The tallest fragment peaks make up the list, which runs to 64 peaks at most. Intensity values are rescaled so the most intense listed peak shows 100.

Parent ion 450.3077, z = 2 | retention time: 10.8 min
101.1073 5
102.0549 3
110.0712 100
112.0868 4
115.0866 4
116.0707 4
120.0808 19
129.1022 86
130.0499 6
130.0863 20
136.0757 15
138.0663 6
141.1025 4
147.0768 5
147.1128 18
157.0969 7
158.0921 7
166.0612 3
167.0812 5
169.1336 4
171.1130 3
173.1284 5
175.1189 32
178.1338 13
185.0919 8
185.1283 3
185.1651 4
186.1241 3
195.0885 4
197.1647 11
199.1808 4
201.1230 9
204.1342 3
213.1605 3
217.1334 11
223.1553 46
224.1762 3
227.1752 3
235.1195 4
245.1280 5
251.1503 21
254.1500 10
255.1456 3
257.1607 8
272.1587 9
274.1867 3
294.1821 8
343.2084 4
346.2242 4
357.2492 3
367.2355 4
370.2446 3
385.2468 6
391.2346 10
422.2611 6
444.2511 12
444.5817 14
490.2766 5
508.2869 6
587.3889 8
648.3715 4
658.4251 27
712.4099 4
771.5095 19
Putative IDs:
* KLASLIVR (prob. 0.99)
PTMs: none
Calculated monoisotopic mass: 898.5964 Da
Matched intensity: 17%
Bond coverage: 5 of 7
Cleavage: one end was not made by the enzyme
Order taken from the database: S4-I6
Assigned peaks: 175.1189: y1 +R, 274.1867: y2 +V, 587.3889: y5 +SLI, 658.4251: y6 +A, 771.5095: y7 +L, 158.0921: y1-NH3, 257.1607: y2-NH3, 370.2446: y3-NH3, 224.1762: b2-H2O, 101.1073: a1, 112.0868: immonium R-NH3

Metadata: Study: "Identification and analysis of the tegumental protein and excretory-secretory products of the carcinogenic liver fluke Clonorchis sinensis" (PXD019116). The study's record names Rattus norvegicus and Clonorchis sinensis. The sample: time: adult stage. The digest was prepared with trypsin. MS used: LTQ Orbitrap Elite.